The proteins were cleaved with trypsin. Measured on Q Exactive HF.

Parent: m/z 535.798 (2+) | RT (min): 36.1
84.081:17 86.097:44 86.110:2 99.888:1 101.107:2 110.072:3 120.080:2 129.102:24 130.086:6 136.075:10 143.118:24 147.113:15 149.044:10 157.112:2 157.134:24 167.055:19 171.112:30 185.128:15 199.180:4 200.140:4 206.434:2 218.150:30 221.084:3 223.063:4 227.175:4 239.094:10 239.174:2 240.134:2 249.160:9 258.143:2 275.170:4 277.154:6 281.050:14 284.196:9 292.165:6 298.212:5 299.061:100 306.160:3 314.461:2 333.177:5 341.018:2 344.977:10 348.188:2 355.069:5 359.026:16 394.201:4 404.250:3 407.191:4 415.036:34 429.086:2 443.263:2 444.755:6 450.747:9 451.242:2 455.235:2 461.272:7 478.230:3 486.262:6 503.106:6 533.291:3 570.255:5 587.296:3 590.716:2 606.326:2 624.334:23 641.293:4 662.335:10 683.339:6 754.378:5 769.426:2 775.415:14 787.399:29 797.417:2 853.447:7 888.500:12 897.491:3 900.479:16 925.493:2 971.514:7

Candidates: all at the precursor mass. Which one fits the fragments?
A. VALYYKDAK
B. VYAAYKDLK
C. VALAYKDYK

Answer: A
Series b and y, matched ions: 14 for A, 3 for B and 10 for C.

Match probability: 99%
Fragment matches: 147.113 y1, 218.150 y2, 333.177 y3, 461.272 y4, 624.334 y5, 787.399 y6, 394.201 y6^2, 900.479 y7, 450.747 y7^2, 971.514 y8, 486.262 y8^2, 171.112 b2, 284.196 b3, 853.447 b7, 129.102 y1-H2O, 130.086 y1-NH3, 200.140 y2-H2O, 443.263 y4-H2O, 606.326 y5-H2O, 143.118 a2, 407.191 int. YKD, 478.230 int. YKDA, 570.255 int. YYKD, 84.081 immonium K-NH3, 86.097 immonium L/I, 101.107 immonium K, 136.075 immonium Y